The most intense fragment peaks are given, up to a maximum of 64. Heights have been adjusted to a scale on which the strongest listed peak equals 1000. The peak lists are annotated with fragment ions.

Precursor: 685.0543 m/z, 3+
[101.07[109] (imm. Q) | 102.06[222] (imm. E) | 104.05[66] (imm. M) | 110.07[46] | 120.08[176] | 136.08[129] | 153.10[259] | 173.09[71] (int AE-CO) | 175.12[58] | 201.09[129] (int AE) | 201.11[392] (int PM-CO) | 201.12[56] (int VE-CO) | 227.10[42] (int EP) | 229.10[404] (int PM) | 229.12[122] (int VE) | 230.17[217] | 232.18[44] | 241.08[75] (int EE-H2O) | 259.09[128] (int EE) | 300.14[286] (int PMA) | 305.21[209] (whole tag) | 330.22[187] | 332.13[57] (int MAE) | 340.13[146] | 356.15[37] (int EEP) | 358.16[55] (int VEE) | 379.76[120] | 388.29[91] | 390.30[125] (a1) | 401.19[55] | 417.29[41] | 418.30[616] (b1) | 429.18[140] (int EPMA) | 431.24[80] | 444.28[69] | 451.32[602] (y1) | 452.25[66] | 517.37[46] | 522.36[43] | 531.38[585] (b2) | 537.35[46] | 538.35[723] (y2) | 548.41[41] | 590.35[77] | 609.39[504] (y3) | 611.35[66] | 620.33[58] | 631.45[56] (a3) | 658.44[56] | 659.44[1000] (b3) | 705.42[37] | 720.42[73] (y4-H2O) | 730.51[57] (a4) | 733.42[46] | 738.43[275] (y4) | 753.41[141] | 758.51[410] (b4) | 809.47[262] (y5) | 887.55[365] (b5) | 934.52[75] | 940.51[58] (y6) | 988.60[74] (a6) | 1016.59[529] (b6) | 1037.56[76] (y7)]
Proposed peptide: (+304.21)-LIQVEEPMAEASK(+304.21)
Estimated probability: 0.99
Mods: a TMTpro tag on the N-terminus and a TMTpro tag on K13; Calculated monoisotopic mass: 2052.1422 Da; Explained intensity: 78%; Observed mass: 2052.141 Da; Order not shown by the fragments: none

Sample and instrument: The sample was obtained from Arabidopsis thaliana. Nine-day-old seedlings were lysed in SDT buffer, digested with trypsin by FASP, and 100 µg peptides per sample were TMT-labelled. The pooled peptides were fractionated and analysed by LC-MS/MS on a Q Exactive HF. Sample conditions: material: seedlings; medium: MS solid medium. Peptides were produced with trypsin as the protease. Peptides were fragmented with HCD and the spectra were recorded on Q Exactive HF.